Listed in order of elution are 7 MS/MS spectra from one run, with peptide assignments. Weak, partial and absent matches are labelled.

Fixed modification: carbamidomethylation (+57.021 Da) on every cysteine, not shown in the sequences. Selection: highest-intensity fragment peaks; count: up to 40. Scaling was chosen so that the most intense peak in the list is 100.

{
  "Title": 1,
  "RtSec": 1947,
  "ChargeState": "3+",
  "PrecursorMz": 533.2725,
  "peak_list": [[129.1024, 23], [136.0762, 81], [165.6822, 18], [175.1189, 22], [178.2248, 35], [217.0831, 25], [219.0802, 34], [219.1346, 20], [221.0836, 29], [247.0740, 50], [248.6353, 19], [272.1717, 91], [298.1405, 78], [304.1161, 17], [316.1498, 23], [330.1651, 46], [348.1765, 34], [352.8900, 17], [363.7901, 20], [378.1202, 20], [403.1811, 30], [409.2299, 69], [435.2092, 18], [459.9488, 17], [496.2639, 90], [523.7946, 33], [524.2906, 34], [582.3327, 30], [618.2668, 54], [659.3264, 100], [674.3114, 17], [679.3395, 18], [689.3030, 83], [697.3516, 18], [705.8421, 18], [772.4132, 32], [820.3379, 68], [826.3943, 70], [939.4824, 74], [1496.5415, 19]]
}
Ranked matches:
1) KPQEVN(deam)ELYSPHR [0.95]
Elemental formula: C70H108N20O23 | Bonds covered: 7 of 12 | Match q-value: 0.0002 | Order taken from the database: K1-V5, P11-H12
Ion assignments: 136.08 Imm-Y; 175.12 y1; 248.64 y4^2; 330.17 y5^2; 409.23 y3; 496.26 y4; 582.33 b5; 659.33 y5; 679.34 b6-18; 697.35 b6; 772.41 y6; 826.39 b7; 939.48 b8

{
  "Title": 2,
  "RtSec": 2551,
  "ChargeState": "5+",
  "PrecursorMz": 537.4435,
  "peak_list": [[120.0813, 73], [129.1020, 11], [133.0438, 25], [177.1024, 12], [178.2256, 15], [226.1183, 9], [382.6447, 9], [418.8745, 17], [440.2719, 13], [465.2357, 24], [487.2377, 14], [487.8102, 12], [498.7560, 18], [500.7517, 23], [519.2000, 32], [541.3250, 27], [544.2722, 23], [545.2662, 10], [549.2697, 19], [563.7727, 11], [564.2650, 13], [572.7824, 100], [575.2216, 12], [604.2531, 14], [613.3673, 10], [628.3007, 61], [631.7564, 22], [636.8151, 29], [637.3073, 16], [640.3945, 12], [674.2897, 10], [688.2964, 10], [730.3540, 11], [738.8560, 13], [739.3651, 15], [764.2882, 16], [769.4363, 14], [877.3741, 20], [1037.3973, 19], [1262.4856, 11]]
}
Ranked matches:
1) GTRCECICPAGFQGSACEVTHRK isolated at M+2 [0.99]
Elemental formula: C107H173N37O36S4 | Bonds covered: 15 of 22 | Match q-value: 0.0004 | Order taken from the database: G1-E5, P9-A10, H21-K23
Ion assignments: 120.08 Imm-F; 129.10 y1-18; 133.04 Imm-C(cam); 226.12 int PAG; 382.64 b6^2; 440.27 y3; 465.24 y7^2; 500.75 y8^2; 519.20 b8^2; 541.33 y4; 544.27 y9^2; 563.77 y10-18^2; 564.27 y10-17^2; 572.78 y10^2; 604.25 b5; 628.30 y11-17^2; 631.76 b11^2; 636.82 y11^2; 640.39 y5; 730.35 y13-17^2; 738.86 y13^2; 764.29 b6; 769.44 y6; 877.37 b7; 1037.40 b8; 1262.49 b11

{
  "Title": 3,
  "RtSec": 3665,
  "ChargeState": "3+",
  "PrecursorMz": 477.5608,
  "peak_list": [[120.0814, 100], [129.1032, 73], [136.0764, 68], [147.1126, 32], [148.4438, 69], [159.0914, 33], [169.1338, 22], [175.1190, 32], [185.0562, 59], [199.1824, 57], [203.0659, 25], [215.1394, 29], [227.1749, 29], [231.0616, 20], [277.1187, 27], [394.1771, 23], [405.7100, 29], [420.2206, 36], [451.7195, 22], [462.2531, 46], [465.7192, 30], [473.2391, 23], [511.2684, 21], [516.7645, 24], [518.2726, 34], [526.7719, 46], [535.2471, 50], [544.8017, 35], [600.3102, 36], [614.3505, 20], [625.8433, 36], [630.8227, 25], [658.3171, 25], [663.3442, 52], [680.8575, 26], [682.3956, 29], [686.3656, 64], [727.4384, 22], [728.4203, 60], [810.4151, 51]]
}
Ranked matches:
1) DDFEIFKDSASR isolated at M+1 [0.99]
Elemental formula: C62H92N16O23 | Bonds covered: 8 of 11 | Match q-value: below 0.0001 | Order taken from the database: S9-S11
Ion assignments: 120.08 Imm-F; 175.12 y1; 203.07 a2; 231.06 b2; 405.71 y7^2; 420.22 y4; 462.25 y8^2; 526.77 y9^2; 535.25 y5; 600.31 y10^2; 663.34 y6; 810.42 y7

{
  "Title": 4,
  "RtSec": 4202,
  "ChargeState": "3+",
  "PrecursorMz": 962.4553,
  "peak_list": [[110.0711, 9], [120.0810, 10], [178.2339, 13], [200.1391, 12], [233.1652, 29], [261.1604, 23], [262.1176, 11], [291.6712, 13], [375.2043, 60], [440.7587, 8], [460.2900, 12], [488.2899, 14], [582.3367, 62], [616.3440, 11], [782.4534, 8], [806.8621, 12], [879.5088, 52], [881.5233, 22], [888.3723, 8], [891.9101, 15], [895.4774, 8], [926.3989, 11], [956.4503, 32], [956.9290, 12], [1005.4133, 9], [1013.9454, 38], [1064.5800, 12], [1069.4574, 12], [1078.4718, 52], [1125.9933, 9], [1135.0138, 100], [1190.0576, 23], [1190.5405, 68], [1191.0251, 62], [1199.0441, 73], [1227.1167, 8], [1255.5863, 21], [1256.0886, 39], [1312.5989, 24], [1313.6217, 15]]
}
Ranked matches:
1) IFNIQLEDEGIYECEAENNRGKDK isolated at M+1 [0.90]
Elemental formula: C122H190N34O45S | Bonds covered: 8 of 23 | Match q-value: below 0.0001 | Order taken from the database: I1-F2, D8-E9, G10-I11, Y12-K24
Ion assignments: 120.08 Imm-F; 233.17 a2; 261.16 b2; 262.12 int FN; 375.20 b3; 488.29 b4; 616.34 b5; 806.86 y13^2; 891.91 y15^2; 956.45 precursor-17^3; 1013.95 y17^2; 1069.46 y18-18^2; 1078.47 y18^2; 1125.99 y19-18^2; 1135.01 y19^2; 1190.54 y20-17^2; 1199.04 y20^2; 1255.59 y21^2; 1256.09 y21^2+i; 1312.60 y22^2

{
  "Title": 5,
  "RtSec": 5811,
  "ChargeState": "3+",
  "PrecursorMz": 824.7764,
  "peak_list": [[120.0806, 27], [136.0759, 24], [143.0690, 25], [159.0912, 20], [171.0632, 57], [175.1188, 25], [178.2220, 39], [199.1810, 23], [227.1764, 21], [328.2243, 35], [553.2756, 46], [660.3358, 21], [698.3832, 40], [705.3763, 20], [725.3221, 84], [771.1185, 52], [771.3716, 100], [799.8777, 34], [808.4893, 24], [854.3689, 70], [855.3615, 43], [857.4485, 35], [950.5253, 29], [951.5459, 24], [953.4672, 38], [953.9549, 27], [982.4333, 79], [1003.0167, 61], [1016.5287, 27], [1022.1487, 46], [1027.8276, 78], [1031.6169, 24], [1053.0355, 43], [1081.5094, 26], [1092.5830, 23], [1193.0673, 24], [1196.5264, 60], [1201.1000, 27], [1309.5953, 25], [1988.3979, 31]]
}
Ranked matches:
1) LITLPNGVLQILDVQEGDAGSYR isolated at M+1 [0.75]
2) LITLPN(deam)GVLQILDVQEGDAGSYR [0.15]
3) LITLPNGVLQ(deam)ILDVQEGDAGSYR [0.10]
The extra dalton could be deamidation or an isotope peak.
Ion assignments, assuming the first: 136.08 Imm-Y; 175.12 y1; 199.18 a2; 227.18 b2; 328.22 b3; 553.28 y5; 725.32 y7; 808.49 b8; 854.37 y8; 982.43 y9; 1031.62 b10-18; 1081.51 y10; 1196.53 y11; 1309.60 y12

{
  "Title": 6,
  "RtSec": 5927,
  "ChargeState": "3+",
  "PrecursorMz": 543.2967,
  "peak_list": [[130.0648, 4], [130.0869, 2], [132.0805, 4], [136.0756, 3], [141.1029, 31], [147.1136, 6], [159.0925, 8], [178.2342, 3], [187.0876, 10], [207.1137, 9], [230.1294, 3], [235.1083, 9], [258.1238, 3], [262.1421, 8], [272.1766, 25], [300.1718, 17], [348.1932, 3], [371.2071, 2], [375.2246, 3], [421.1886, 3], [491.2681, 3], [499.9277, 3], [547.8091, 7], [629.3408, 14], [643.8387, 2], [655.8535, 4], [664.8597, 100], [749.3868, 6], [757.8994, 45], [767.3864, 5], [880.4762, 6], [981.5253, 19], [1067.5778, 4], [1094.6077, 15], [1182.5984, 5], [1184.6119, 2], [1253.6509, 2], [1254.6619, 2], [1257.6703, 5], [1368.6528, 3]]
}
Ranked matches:
1) LWAYLTIEQLLDK with a sodium ion in place of a proton (+21.982 Da) (unlocalised) [0.90]
Ion assignments: 130.09 y1-17; 136.08 Imm-Y; 147.11 y1; 159.09 Imm-W; 207.11 int AY-28; 230.13 int WA-28; 235.11 int AY; 258.12 int WA; 262.14 y2; 272.18 a2; 300.17 b2; 348.19 int AYL; 371.21 b3; 375.22 y3; 421.19 int WAY; 491.27 y8^2; 547.81 y9^2; 629.34 y10^2; 655.85 y11-18^2; 664.86 y11^2; 749.39 y6-18; 757.90 y12^2; 767.39 y6; 880.48 y7; 981.53 y8; 1094.61 y9; 1253.65 b10; 1254.66 b10+i; 1257.67 y10

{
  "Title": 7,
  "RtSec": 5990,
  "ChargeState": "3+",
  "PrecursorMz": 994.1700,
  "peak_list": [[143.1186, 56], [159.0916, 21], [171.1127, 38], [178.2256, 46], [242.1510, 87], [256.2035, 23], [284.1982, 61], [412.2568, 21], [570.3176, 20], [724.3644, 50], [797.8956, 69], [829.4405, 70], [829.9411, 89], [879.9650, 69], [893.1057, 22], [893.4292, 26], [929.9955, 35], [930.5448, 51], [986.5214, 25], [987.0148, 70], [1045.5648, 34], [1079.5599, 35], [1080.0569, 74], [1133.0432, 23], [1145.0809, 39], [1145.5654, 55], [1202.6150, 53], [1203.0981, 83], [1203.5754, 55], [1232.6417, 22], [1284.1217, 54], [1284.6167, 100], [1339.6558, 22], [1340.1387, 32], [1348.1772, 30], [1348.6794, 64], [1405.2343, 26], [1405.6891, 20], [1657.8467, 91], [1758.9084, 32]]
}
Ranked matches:
1) GILQYDMWNVTPTDLWDWNLLKEK isolated at M+2 [0.90]
Elemental formula: C139H204N32O39S | Bonds covered: 10 of 23 | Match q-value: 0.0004 | Order taken from the database: G1-I2, Y5-D6, N9-V10, P12-W16, W18-K24
Ion assignments: 143.12 a2; 159.09 Imm-W; 171.11 b2; 256.20 a3; 284.20 b3; 412.26 b4; 829.44 y13^2; 829.94 y13^2+i; 879.97 y14^2; 930.54 y7; 986.52 y16^2; 987.01 y16^2+i; 1045.56 y8; 1079.56 y17^2; 1080.06 y17^2+i; 1145.08 y18^2; 1284.12 y20^2; 1284.62 y20^2+i; 1339.66 y21-17^2; 1657.85 y13; 1758.91 y14

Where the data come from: Protease used: trypsin. Acquisition: HCD on Orbitrap Fusion Lumos.